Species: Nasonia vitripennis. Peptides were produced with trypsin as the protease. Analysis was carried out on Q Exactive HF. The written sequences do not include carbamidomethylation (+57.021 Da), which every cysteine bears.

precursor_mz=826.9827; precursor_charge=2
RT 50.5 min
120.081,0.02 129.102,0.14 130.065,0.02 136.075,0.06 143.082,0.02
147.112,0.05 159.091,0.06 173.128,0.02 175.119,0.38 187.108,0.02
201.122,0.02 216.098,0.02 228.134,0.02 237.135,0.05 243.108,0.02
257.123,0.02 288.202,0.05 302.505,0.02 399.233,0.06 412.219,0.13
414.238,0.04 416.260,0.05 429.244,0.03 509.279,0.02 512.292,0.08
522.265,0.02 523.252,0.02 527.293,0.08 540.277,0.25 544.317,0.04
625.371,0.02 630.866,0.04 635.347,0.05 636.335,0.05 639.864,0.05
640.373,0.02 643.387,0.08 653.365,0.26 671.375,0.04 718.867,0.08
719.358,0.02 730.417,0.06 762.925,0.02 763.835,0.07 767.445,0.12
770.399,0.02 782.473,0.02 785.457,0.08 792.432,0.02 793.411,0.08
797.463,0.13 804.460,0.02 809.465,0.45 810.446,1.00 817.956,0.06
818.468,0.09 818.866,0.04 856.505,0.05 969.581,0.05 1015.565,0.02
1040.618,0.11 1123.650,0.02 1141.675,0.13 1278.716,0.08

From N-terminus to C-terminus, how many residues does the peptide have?
It contains 15 residues.

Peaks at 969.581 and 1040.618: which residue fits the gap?
The distance between the peaks is 71.037, which fits the residue mass of alanine (A), 71.037.

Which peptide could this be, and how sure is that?
  KFVHTALNVGLLANR - almost certain

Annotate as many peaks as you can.
- immonium F, 120.081
- y1, 175.119
- b7++, 399.233
- b4, 512.292
- y12-H2O++, 630.866
- y12++, 639.864
- y6, 643.387
- y14++, 762.925
- b7, 797.463
- parent-NH3++, 818.468
- y8, 856.505
- y9, 969.581
- y10, 1040.618
- y11-H2O, 1123.650
- y11, 1141.675
- y12, 1278.716

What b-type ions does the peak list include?
b4 and b7.